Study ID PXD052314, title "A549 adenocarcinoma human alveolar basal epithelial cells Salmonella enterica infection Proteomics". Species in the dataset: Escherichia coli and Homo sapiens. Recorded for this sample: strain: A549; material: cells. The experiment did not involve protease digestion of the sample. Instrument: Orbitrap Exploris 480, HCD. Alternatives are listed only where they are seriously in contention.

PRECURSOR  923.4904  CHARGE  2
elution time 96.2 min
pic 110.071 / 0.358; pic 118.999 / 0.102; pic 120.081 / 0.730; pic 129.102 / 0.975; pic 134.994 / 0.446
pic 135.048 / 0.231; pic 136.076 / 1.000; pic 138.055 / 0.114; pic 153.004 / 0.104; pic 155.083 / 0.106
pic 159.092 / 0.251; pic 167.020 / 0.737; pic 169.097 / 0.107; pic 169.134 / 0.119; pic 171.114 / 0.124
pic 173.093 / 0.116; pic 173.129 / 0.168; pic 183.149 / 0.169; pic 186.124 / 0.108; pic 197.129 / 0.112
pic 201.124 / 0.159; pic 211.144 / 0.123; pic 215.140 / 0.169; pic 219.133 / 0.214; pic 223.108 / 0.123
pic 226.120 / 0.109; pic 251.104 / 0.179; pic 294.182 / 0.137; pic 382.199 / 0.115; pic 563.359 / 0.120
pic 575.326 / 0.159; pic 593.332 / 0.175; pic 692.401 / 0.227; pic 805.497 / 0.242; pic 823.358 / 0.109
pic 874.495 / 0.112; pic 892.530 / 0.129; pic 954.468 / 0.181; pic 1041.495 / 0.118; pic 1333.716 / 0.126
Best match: ELGPPVVISPSLSGMYSL (0.90)
Modifications: none; Share of listed intensity explained: 35%; Bond coverage: 7 of 17; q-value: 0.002; Organism: Homo sapiens; Order not shown by the fragments: E1-V6, P10-G14, S17-L18
Fragment matches: immonium Y = 136.076, y2-H2O = 201.124, a2 = 215.140, y2 = 219.133, int PPV = 294.182, y3 = 382.199, b6-H2O = 575.326, b6 = 593.332, b7 = 692.401, b8 = 805.497, b9-H2O = 874.495, b9 = 892.530, y9 = 954.468, y10 = 1041.495, b14 = 1333.716